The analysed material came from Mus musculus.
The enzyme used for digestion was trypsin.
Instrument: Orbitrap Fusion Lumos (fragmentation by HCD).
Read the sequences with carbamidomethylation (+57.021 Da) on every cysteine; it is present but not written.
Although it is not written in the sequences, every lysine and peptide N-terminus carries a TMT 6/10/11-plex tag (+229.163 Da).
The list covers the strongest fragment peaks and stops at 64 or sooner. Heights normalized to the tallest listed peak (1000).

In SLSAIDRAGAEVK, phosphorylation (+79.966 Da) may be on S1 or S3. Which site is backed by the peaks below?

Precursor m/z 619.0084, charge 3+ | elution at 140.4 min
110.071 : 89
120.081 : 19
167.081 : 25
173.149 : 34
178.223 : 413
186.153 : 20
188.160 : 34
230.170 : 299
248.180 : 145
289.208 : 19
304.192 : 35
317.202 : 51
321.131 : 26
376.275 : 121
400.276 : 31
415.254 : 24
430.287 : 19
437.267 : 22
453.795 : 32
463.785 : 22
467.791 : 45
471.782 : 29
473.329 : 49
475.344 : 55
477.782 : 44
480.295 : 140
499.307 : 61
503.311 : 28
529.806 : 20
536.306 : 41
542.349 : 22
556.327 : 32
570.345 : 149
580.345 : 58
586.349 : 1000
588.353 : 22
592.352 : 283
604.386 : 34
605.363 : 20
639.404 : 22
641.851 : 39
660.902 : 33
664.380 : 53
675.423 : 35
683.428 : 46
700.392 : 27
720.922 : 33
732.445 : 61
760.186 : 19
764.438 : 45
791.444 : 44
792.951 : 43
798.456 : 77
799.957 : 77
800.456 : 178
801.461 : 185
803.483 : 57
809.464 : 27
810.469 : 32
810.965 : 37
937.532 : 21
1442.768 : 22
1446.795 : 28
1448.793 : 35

Site: S3. Peptide: SLS(ph)AIDRAGAEVK. The fragment evidence, b1 at 317.202 and b2 at 430.287, agrees with S3 but not with S1.

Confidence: firm, 99%
What each peak is: 376.275 (y1), 475.344 (y2), 604.386 (y3), 675.423 (y4), 732.445 (y5), 803.483 (y6), 480.295 (y7^2+), 317.202 (b1), 430.287 (b2), 471.782 (y7-NH3^2+), 664.380 (y11-H3PO4^2+), 720.922 (y12-H3PO4^2+), 499.307 (b3-H3PO4), 570.345 (b4-H3PO4), 683.428 (b5-H3PO4), 798.456 (b6-H3PO4), 477.782 (b7-H3PO4^2+), 641.851 (b11-H3PO4^2+), 289.208 (a1), 586.349 (precursor-H3PO4^3+), 230.170 (cleaved tag)